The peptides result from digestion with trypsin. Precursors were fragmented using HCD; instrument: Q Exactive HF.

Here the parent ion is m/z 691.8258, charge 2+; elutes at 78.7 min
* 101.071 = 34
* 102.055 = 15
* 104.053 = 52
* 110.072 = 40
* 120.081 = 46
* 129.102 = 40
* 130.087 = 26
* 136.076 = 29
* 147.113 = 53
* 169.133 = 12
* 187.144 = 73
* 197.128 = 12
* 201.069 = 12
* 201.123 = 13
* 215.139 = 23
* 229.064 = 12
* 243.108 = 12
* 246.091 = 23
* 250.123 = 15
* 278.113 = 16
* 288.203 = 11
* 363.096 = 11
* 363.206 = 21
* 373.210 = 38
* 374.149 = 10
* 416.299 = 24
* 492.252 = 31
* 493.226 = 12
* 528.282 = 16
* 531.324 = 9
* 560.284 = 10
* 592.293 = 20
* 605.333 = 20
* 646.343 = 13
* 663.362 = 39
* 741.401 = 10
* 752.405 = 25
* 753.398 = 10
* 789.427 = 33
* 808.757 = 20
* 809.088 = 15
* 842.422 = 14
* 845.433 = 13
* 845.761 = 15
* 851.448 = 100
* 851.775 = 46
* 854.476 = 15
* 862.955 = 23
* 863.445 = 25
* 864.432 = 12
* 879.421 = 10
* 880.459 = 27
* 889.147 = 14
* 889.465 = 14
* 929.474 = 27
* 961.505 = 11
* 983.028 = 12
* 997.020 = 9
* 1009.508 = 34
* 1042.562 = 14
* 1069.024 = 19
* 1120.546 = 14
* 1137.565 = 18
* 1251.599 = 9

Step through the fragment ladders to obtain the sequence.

The neutral mass of the precursor (m/z 691.8258, 2+) is 1381.637 Da.

Here is the y series, read from the C-terminus and starting from water plus a proton (19.018):
y1 147.113: +128.095 = K
y2 250.123: +103.010 = C
y3 363.206: +113.083 = L/I
y4 492.252: +129.046 = E
y5 605.333: +113.081 = L/I
y6 752.405: +147.072 = F
y7 880.459: +128.054 = Q
y8 1009.508: +129.049 = E
y9 1137.565: +128.057 = Q
y10 1251.599: +114.034 = N
Going from the last y ion to the whole peptide (MH+): 131.05 = M

b ladder (N-terminus first), start = proton (1.007):
b2 246.091: +245.084 = a gap that fits M + N (order open)
b3 374.149: +128.058 = Q

Match: MNQEQFIELCK, calculated mass 1381.637 Da. These steps cannot tell L from I.

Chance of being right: 99%
Fragment annotation:
y_1: 147.113
y_2: 250.123
y_3: 363.206
y_4: 492.252
y_5: 605.333
y_6: 752.405
y_7: 880.459
y_8: 1009.508
y_9: 1137.565
y_10: 1251.599
b_2: 246.091
b_3: 374.149
y_1-H2O: 129.102
y_1-NH3: 130.087
y_7-NH3: 863.445
y_9-NH3: 1120.546
y_9-H2O++: 560.284
b_2-NH3: 229.064
immonium Q: 101.071
immonium E: 102.055
immonium M: 104.053
immonium F: 120.081